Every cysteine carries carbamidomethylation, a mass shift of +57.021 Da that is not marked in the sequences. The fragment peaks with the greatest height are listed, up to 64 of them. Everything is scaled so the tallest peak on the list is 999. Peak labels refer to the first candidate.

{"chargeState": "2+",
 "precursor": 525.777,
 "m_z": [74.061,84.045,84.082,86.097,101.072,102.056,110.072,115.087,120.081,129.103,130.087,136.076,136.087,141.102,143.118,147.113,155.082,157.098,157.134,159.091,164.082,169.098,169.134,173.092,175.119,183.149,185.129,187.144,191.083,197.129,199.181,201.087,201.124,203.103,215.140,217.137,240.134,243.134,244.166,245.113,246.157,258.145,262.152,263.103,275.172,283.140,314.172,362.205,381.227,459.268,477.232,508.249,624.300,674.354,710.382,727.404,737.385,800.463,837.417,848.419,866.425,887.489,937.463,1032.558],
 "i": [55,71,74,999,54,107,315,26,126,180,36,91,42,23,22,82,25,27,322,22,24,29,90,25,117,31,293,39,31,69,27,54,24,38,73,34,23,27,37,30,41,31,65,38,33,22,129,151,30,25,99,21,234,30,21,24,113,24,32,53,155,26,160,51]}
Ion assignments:
mz,ion
147.11,y1 +K
275.17,y2 +Q
362.21,y3 +S
477.23,y4 +D
624.30,y5 +F
737.39,y6 +I
866.43,y7 +E
937.46,y8 +A
185.13,b2 +LA
314.17,b3 +E
129.10,y1-H2O
130.09,y1-NH3
258.15,y2-NH3
848.42,y7-H2O
157.13,a2
173.09,AE-CO internal
201.09,AE internal
215.14,EI-CO internal
243.13,EI internal
263.10,FD internal
84.05,imm. E-H2O
84.08,imm. K-NH3
86.10,imm. L/I
101.07,imm. Q
102.06,imm. E
120.08,imm. F
Sequence: LAEIFDSQK
Confidence: 0.99
Modified residues: none
Theoretical neutral mass: 1049.5393 Da
Intensity explained: 69%
Backbone bonds with an ion: 8 of 8
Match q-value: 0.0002
Source protein: Ribosome-binding ATPase YchF (ychF, A0ABY3YZZ4)
Protein positions: 54-62
Protein's organism: Streptomyces rimosus
Measured neutral mass: 1049.539 Da
Stretches of unproven order: none

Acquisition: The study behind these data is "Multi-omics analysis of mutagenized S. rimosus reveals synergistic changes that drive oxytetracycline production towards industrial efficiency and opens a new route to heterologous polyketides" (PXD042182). The sample analysed here came from Streptomyces rimosus subsp. rimosus. Experimental condition: material: cells. The sample was digested using trypsin. Acquisition instrument: Q Exactive HF. The software merged each recognised isotope cluster into one peak at charge 1.